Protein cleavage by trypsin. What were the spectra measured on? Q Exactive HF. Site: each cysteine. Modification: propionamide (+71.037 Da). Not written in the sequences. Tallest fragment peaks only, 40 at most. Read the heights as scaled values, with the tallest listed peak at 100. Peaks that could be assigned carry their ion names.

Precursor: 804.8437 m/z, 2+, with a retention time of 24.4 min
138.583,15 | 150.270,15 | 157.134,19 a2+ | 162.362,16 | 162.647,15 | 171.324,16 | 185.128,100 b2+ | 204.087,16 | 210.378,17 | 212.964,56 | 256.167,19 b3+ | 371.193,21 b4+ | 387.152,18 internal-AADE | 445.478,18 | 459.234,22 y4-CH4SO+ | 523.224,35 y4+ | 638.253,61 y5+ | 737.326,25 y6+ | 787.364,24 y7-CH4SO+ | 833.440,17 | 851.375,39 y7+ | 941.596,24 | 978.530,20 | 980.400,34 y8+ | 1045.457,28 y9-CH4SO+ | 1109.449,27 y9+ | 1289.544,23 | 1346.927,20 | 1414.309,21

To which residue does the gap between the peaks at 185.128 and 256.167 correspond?
Gap 71.039: alanine (A), residue mass 71.037.

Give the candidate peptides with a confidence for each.
LAADEEENVDSNM[+15.9949]R
Confidence: 0.99